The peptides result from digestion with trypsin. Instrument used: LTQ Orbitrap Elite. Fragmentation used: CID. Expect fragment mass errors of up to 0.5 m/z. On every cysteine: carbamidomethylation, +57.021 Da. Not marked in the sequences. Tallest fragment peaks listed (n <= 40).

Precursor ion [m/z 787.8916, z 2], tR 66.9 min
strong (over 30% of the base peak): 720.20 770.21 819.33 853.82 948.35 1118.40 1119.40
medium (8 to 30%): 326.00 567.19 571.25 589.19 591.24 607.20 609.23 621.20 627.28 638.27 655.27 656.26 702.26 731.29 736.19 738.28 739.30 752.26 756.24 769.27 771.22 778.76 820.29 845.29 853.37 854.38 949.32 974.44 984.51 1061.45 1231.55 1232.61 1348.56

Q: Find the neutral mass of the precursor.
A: 1573.769 Da, the result of (m/z minus 1.00728) times 2.

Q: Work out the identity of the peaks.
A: [(591.24, "y5"), (609.23, "b6-H2O"), (627.28, "b6"), (702.26, "y6-H2O"), (720.20, "y6"), (731.29, "y13++"), (738.28, "b7-H2O"), (756.24, "b7"), (778.76, "precursor-H2O++"), (819.33, "y7"), (820.29, "y7 iso1"), (948.35, "y8"), (949.32, "y8 iso1"), (984.51, "b9"), (1061.45, "y9"), (1118.40, "y10"), (1119.40, "y10 iso1"), (1231.55, "y11"), (1232.61, "y11 iso1")]

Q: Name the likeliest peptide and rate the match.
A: LTEIGLEVEDVDDK
Est. probability: 0.99

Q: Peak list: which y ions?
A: y5, y6, y7, y8, y9, y10, y11 and y13.

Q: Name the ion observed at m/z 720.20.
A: The peak at m/z 720.20 is assigned to y6, which represents the last 6 residues (EDVDDK), charge 1+.

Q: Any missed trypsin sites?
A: Zero missed sites.

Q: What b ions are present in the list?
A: b6, b7 and b9.